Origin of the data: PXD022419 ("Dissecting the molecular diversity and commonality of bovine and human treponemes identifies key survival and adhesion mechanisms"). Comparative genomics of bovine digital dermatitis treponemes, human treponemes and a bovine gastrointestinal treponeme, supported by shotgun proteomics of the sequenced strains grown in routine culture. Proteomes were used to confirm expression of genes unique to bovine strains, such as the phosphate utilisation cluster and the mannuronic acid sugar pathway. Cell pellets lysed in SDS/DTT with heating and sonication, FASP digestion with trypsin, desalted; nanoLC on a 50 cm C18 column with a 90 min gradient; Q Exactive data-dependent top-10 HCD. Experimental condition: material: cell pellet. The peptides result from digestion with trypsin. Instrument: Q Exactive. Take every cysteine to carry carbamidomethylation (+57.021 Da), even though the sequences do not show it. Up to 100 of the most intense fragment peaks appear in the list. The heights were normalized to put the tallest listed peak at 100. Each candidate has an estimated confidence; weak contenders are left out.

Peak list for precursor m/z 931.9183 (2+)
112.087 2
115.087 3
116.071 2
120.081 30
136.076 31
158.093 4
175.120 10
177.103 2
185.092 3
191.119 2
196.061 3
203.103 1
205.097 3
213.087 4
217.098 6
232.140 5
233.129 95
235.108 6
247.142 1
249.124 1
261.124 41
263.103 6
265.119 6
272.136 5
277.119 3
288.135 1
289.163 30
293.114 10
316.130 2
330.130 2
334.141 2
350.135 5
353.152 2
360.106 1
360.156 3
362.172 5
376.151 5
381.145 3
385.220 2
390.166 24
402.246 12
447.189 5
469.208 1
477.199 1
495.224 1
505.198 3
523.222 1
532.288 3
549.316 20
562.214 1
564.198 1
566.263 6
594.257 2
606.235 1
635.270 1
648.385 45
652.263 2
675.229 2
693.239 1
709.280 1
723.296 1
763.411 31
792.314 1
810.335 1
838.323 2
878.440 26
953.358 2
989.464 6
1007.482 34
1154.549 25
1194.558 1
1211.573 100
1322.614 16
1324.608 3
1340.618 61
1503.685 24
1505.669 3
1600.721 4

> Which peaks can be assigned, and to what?
175.120: y1, 232.140: y2, 289.163: y3, 402.246: y4, 549.316: y5, 648.385: y6, 763.411: y7, 878.440: y8, 1007.482: y9, 1154.549: y10, 1211.573: y11, 1340.618: y12, 1503.685: y13, 1600.721: y14, 263.103: b2, 360.156: b3, 523.222: b4, 652.263: b5, 709.280: b6, 158.093: y1-NH3, 272.136: y3-NH3, 385.220: y4-NH3, 532.288: y5-NH3, 989.464: y9-H2O, 1322.614: y12-H2O, 235.108: a2, 495.224: a4, 177.103: internal GF-CO, 185.092: internal DP-CO, 205.097: internal GF, 213.087: internal DP, 233.129: internal PY-CO, 247.142: internal VF, 249.124: internal FE-CO, 261.124: internal PY, 265.119: internal YE-CO, 277.119: internal FE, 293.114: internal YE, 316.130: internal EGF-H2O, 330.130: internal DDV, 334.141: internal EGF, 350.135: internal YEG, 360.106: internal EDD, 362.172: internal DVF, 376.151: internal DPY, 390.166: internal PYE, 447.189: internal PYEG, 477.199: internal DDVF, 505.198: internal DPYE, 594.257: internal PYEGF, 723.296: internal PYEGFE, 112.087: Imm-R-NH3, 120.081: Imm-F, 136.076: Imm-Y

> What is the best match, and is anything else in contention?
- FDPYEGFEDDVFIGGR (99%)

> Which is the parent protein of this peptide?
Peptidase M20 dimerisation domain-containing protein (HMPREF9195_00458, A0AA87TFN8, Treponema medium), residues 93 to 108.

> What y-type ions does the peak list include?
y1, y2, y3, y4, y5, y6, y7, y8, y9, y10, y11, y12, y13 and y14.

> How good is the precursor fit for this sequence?
Calculated m/z 931.9152 implies an error of +3.3 ppm.

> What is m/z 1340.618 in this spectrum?
The identity of the m/z 1340.618 peak is y12: the last 12 residues (EGFEDDVFIGGR), charge 1+.